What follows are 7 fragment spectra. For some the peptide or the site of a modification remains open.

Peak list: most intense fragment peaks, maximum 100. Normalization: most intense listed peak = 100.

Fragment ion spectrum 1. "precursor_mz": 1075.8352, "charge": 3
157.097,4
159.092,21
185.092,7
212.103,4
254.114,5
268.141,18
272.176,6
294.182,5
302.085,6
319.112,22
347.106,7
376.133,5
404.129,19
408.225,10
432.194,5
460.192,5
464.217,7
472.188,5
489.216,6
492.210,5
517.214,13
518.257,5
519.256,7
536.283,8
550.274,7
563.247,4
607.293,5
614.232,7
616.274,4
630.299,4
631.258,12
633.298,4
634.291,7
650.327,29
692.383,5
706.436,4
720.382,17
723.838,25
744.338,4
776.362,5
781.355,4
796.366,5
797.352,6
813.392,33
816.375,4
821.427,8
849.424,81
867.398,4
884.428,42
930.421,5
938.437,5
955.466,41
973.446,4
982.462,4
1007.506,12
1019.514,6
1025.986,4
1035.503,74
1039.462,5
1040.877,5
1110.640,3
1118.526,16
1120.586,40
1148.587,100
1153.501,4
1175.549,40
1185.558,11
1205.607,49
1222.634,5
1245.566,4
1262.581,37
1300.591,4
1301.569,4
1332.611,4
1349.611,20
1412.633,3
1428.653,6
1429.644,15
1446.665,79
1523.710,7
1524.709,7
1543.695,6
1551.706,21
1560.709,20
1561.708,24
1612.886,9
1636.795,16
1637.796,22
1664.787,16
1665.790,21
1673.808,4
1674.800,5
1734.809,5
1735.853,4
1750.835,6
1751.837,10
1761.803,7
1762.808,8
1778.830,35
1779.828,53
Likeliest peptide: unassigned
Neutral mass: 3224.484 Da

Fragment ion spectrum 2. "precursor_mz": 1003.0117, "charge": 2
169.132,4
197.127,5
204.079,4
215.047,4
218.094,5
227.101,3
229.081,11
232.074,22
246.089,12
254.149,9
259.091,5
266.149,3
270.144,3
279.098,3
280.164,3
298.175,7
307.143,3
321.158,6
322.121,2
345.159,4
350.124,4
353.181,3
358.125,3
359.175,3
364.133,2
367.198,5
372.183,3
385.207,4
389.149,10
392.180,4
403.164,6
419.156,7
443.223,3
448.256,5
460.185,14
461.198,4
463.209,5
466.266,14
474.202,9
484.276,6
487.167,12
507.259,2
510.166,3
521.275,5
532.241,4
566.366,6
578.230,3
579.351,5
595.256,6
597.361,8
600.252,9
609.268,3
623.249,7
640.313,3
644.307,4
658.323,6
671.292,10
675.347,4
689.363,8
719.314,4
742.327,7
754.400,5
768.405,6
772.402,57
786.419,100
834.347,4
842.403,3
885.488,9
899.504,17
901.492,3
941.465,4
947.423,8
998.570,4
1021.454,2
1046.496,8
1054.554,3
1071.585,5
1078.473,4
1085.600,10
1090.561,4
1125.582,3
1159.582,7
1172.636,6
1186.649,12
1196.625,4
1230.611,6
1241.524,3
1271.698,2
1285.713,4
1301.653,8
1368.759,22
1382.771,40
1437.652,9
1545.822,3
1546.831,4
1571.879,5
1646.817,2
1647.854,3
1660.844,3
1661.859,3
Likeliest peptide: AC[Carbamidomethyl]LDYPVTSVLPPASLC[Propionamide]K
How sure: likely, 75%
Next best: something unlisted (unlikely, 25%)
Neutral mass: 2004.009 Da
Marked peaks: 786.419 y7 | 1382.771 y13 | 232.074 b2 | 899.504 y8 | 460.185 b4 | 466.266 int PPASL | 1186.649 y11 | 1085.600 y10 | 389.149 int C[Carbamidomethyl]LD | 597.361 int PVTSVL | 689.363 y6 | 298.175 int PVT | 623.249 b5 | 321.158 y2 | 768.405 y7-H2O | 595.256 a5 | 484.276 int PVTSV | 521.275 y4 | 385.207 int PVTS | 345.159 b3 | 998.570 y9 | 392.180 int LDY | 204.079 a2 | 1285.713 y12 | 1546.831 y14 isotope | 353.181 int PPAS | 280.164 int PVT-H2O | 266.149 int PPA | 640.313 int PPASLC[Propionamide] | 1545.822 y14

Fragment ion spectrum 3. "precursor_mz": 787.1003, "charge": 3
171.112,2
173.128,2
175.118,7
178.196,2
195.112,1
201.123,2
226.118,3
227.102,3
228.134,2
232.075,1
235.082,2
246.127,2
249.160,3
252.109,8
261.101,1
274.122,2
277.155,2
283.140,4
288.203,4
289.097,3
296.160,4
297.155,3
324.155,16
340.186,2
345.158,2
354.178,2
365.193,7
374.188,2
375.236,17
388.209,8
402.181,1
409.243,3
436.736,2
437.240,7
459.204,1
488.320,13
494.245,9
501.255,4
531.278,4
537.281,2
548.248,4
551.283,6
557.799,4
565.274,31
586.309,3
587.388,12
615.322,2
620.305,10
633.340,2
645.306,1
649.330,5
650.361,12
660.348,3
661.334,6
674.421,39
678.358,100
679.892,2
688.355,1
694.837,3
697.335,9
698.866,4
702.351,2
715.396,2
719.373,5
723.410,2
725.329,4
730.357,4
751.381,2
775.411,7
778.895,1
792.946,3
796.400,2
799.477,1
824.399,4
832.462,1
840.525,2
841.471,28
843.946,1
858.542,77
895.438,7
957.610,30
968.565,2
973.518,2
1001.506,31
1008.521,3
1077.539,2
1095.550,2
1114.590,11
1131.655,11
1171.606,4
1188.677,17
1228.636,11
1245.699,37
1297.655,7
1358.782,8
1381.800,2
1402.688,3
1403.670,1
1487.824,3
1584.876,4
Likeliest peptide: NHLEALPPEIGGC[Propionamide]VALSVLSLR
How sure: probable, 90%
Neutral mass: 2358.279 Da
Marked peaks: 678.358 b6 | 858.542 y8 | 674.421 y6 | 1245.699 y12 | 565.274 b5 | 1001.506 b9 | 957.610 y9 | 841.471 y16++ | 375.236 y3 | 1188.677 y11 | 324.155 int PPE | 488.320 y4 | 650.361 a6 | 587.388 y5 | 1131.655 y10 | 1228.636 b12 | 1114.590 b10 | 252.109 b2 | 388.209 b7++ | 1358.782 y13 | 365.193 b3 | 775.411 b7 | 437.240 int LPPE | 175.118 y1 | 551.283 int PPEIGG | 661.334 b6-NH3 | 557.799 b10++ | 288.203 y2 | 1584.876 y15 | 1171.606 b11 | 501.255 b9++ | 283.140 b5++ | 548.248 b5-NH3 | 227.102 int PE | 586.309 b11++ | 660.348 b6-H2O | 1402.688 b13 | 1487.824 y14 | 289.097 int GGC[Propionamide] | 792.946 y15++ | 751.381 b14++ | 201.123 int LS | 679.892 y13++ | 436.736 b8++ | 171.112 int IG | 345.158 int C[Propionamide]VA | 173.128 int LS-CO | 235.082 b2-NH3 | 340.186 int PEI | 246.127 int C[Propionamide]V-CO | 274.122 int C[Propionamide]V | 973.518 a9 | 840.525 y8-H2O | 228.134 int IGG | 537.281 a5 | 832.462 y16-H2O++ | 402.181 int IGGC[Propionamide] | 195.112 int PP | 232.075 int GC[Propionamide]

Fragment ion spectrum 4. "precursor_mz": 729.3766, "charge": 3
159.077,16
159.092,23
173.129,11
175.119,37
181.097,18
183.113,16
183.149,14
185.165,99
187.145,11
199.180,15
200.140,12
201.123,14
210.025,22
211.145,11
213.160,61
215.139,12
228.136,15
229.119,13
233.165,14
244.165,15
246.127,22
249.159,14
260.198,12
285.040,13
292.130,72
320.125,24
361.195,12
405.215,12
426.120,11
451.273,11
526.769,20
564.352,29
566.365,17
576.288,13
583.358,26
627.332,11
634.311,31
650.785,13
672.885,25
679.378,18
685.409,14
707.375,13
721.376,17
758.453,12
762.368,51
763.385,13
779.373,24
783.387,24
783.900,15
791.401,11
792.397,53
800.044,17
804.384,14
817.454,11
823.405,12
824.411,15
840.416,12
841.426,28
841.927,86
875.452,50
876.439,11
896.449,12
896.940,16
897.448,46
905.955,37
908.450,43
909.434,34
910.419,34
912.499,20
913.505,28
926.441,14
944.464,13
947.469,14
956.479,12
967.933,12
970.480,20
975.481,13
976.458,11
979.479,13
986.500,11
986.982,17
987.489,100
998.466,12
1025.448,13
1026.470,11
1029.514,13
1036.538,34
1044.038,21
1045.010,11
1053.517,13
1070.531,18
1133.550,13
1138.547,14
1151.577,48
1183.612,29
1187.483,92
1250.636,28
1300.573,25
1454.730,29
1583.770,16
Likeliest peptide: VLYQVEGFVDKNN[Deamidated]DLLYR
How sure: likely, 65%
Next best: VLYQVEGFVDKN[Deamidated]NDLLYR (unlikely, 30%)
Positional isomers that this scan does not fully resolve.
Neutral mass: 2185.108 Da
Marked peaks (top candidate): 987.489 y16++ | 185.165 a2 | 841.927 y14++ | 213.160 b2 | 792.397 y13++ | 1151.577 y9 | 897.448 y15-NH3++ | 908.450 y7 | 175.119 y1 | 905.955 y15++ | 1036.538 y8 | 1454.730 y12 | 564.352 y4 | 1250.636 y10 | 783.387 y13-H2O++ | 1044.038 y17++ | 679.378 y5 | 1583.770 y13 | 896.940 y15-H2O++ | 576.288 y9++ | 1133.550 b10-NH3 | 405.215 int LYQ | 451.273 y3

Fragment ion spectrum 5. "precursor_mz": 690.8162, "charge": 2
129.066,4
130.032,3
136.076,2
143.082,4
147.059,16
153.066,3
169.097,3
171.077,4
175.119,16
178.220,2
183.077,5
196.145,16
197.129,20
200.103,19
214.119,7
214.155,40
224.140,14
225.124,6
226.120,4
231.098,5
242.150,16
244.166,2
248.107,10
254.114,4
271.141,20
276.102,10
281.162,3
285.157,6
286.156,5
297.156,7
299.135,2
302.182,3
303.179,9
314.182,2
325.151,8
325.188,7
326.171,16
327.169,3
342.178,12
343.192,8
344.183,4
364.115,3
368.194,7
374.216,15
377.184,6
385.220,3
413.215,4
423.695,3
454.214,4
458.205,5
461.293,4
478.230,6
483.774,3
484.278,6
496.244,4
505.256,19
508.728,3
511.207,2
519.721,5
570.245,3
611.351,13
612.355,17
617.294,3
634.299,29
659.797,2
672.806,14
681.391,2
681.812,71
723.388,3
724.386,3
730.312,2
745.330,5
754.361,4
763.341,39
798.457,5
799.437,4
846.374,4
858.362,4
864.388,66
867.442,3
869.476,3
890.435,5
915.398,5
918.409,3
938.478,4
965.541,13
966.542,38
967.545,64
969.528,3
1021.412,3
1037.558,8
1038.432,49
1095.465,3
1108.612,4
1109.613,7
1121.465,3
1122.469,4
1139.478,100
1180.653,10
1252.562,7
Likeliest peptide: QLTC[Propionamide]TEEMAQR
How sure: probable, 90%
Neutral mass: 1379.618 Da
Marked peaks: 1139.478 y9 | 681.812 precursor-H2O++ | 864.388 y7 | 1038.432 y8 | 214.155 a2 | 763.341 y6 | 634.299 y5 | 200.103 int AQ | 505.256 y4 | 242.150 b2 | 175.119 y1 | 326.171 b3-NH3 | 374.216 y3 | 224.140 b2-H2O | 276.102 int TC[Propionamide] | 248.107 int TC[Propionamide]-CO | 303.179 y2 | 325.188 b3-H2O | 1252.562 y10 | 225.124 b2-NH3 | 519.721 y8++ | 231.098 int TE | 745.330 y6-H2O | 846.374 y7-H2O | 1122.469 y9-H2O isotope | 858.362 b7-H2O | 1121.465 y9-H2O | 423.695 y7-H2O++ | 570.245 y9++ | 1021.412 y8-NH3 | 730.312 b6-NH3 | 511.207 y8-NH3++

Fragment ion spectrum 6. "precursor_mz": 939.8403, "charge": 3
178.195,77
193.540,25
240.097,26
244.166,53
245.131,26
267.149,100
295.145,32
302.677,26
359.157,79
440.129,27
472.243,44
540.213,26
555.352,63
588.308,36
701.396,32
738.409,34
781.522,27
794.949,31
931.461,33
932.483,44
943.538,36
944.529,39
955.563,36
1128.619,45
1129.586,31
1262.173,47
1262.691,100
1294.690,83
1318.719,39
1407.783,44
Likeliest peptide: FFGPLSSNTLHQVASYLC[Propionamide]LLPTLPK
How sure: possible, 40%
Next best: something unlisted (possible, 60%)
Neutral mass: 2816.499 Da
Marked peaks: 267.149 a2 | 555.352 y5 | 244.166 y2 | 1262.173 y23++ | 1128.619 y20++ | 955.563 y8 | 295.145 b2 | 781.522 y7

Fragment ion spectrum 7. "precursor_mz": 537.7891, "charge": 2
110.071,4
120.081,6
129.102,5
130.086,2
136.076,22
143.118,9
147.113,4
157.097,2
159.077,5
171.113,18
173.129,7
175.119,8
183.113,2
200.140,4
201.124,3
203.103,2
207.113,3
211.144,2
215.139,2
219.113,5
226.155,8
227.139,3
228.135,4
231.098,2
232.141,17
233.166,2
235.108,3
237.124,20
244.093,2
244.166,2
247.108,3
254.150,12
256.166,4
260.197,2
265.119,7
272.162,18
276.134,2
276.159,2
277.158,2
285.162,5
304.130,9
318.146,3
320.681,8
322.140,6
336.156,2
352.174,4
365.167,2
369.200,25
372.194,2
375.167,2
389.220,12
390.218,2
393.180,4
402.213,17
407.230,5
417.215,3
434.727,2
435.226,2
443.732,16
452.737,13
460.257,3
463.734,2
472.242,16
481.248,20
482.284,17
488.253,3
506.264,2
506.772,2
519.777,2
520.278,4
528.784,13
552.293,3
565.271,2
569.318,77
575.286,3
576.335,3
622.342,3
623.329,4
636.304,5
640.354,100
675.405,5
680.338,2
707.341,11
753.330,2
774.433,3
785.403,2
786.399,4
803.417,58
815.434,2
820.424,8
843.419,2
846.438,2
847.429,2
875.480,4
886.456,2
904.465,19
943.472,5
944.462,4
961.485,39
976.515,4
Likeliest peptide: LGTYASLHGR
How sure: confident, 99%
Neutral mass: 1073.564 Da
Marked peaks: 640.354 y6 | 569.318 y5 | 803.417 y7 | 961.485 y9 | 369.200 y3 | 136.076 immonium Y | 237.124 int TY-CO | 481.248 y9++ | 904.465 y8 | 171.113 b2 | 272.162 b3 | 232.141 y2 | 402.213 y7++ | 482.284 y4 | 443.732 y8-H2O++ | 472.242 y9-H2O++ | 528.784 precursor-H2O++ | 452.737 y8++ | 254.150 b3-H2O | 143.118 a2 | 304.130 int GTY-H2O | 175.119 y1 | 320.681 y6++ | 265.119 int TY | 173.129 int SL-CO | 322.140 int GTY | 943.472 y9-H2O | 159.077 int GT | 407.230 a4 | 285.162 y5++ | 623.329 y6-NH3 | 393.180 int GTYA | 944.462 y9-NH3 | 352.174 y3-NH3 | 786.399 y7-NH3 | 110.071 immonium H | 247.108 int TY-H2O | 201.124 int SL | 417.215 b4-H2O | 235.108 int YA | 488.253 b5-H2O | 622.342 y6-H2O | 552.293 y5-NH3 | 207.113 int YA-CO | 575.286 b6-H2O | 318.146 int TYA-H2O | 336.156 int TYA | 244.166 a3 | 435.226 b4 | 785.403 y7-H2O | 886.456 y8-H2O | 183.113 int SL-H2O | 276.159 y5-H2O++ | 506.264 b5

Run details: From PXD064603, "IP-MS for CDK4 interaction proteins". This one is from Homo sapiens. Recorded for this sample: strain: HEK-293T; material: cells; genotype: Flag empty vector; treatment: anti-Flag immunoprecipitation; time: 48 h after transfection; extract: Flag M2-agarose pull-down, SDS-PAGE. Proteolytic enzyme: trypsin. Instrument: Orbitrap Fusion Lumos; fragmentation: HCD.